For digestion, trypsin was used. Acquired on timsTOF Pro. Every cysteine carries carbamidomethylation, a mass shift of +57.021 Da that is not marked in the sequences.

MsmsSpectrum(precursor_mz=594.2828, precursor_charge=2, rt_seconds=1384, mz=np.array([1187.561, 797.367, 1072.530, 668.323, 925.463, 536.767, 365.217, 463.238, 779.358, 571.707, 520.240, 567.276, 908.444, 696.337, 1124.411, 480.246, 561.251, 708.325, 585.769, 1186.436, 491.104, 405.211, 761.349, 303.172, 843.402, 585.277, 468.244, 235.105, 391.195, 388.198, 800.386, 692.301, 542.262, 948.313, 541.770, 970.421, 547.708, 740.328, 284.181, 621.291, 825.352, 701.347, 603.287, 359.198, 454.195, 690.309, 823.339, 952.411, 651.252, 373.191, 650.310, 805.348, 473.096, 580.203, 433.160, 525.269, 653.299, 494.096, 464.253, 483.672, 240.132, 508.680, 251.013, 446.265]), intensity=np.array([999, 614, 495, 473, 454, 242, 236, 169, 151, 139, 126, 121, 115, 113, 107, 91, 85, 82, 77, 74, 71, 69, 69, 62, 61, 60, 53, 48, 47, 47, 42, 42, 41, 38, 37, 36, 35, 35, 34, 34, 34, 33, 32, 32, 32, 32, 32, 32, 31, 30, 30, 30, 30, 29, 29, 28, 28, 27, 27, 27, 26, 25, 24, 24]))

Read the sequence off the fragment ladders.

Converting the precursor at m/z 594.2828 (2+) to neutral mass gives 1186.551 Da.

The y ladder begins at 19.018 (water plus a proton) and is read from the C-terminus:
y? 365.217: +346.199 = a gap that this step does not resolve
y? 480.246: +115.029 = D
y? 567.276: +87.030 = S
y? 668.323: +101.047 = T
y? 797.367: +129.044 = E
y? 925.463: +128.096 = K
y? 1072.530: +147.067 = F
From the last y ion to the whole peptide (MH+): 115.03 = D

b series, read from the N-terminus, beginning at a proton (1.007):
b? 391.195: +390.188 = a gap that this step does not resolve
b? 520.240: +129.045 = E
b? 621.291: +101.051 = T
b? 708.325: +87.034 = S
b? 823.339: +115.014 = D
b? 970.421: +147.082 = F
From the last b ion up to MH+ less water: 199.13 = a gap that fits A + K (order open)

That gives DFKETSDF[gap 199.13]; these steps do not settle the rest.

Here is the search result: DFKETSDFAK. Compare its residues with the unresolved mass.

AK weighs 199.132, for the gap of 199.13.
Total: 1186.551 Da calculated, 1186.551 Da from the precursor.

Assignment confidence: 99%
Peaks accounted for:
365.217,y3
480.246,y4
567.276,y5
668.323,y6
797.367,y7
925.463,y8
463.238,y8^2
1072.530,y9
536.767,y9^2
391.195,b3
520.240,b4
621.291,b5
708.325,b6
823.339,b7
970.421,b8
650.310,y6-18
779.358,y7-18
908.444,y8-17
373.191,b3-18
690.309,b6-18
805.348,b7-18
952.411,b8-18
235.105,a2
585.277,parent-18^2
585.769,parent-17^2
1187.561,parent
405.211,int. FKE